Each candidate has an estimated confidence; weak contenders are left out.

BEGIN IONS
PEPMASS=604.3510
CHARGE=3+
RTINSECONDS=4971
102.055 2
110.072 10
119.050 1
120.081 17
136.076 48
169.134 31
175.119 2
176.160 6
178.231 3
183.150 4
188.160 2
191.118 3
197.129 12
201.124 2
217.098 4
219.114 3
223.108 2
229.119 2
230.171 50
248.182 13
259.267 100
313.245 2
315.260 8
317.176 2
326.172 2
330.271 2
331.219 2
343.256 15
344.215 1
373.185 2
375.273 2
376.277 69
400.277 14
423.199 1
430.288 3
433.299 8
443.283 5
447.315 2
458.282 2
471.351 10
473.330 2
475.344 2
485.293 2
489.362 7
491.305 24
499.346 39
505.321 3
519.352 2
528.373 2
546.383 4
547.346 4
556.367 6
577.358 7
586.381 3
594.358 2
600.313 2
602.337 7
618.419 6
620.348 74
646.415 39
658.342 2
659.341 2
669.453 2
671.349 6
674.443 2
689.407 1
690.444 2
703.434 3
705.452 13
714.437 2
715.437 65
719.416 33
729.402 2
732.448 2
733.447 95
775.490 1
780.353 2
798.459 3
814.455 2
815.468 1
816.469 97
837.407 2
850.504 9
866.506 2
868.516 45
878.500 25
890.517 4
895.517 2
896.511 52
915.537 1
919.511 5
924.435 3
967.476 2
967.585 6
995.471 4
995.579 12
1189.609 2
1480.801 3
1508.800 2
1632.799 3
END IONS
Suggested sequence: [+229.1629]-IGVFSYVPVEN[+0.9840]K[+229.1629], probability 0.99
Modifications: a TMT 6/10/11-plex tag on the N-terminus, deamidation on N11 and a TMT 6/10/11-plex tag on K12
Chemical formula: C80[13C]8H137N15[15N]2O23
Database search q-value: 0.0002
Protein match: Sporulation protein YpeB (ypeB, P38490)
Location: 326-337
Taxon: Bacillus subtilis
Order taken from the database: none
Ions assigned: 376.277 y1 | 491.305 y2 | 620.348 y3 | 719.416 y4 | 816.469 y5 | 915.537 y6 | 343.256 b1 | 400.277 b2 | 499.346 b3 | 646.415 b4 | 733.447 b5 | 896.511 b6 | 995.579 b7 | 602.337 y3-H2O | 798.459 y5-H2O | 715.437 b5-H2O | 878.500 b6-H2O | 315.260 a1 | 471.351 a3 | 618.419 a4 | 705.452 a5 | 868.516 a6 | 967.585 a7 | 169.134 internal VP-CO | 197.129 internal VP | 201.124 internal VE-CO | 229.119 internal VE | 326.172 internal PVE | 102.055 imm E | 120.081 imm F | 136.076 imm Y | 230.171 cleaved tag

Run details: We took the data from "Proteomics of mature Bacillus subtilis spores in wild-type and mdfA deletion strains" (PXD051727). Sample organism: Bacillus subtilis PY79. Conditions of this sample: strain: PY79; material: mature spores; extract: high pH reversed-phase peptide fraction; fraction: 5. Proteins were proteolysed with trypsin. MS used: Orbitrap Fusion.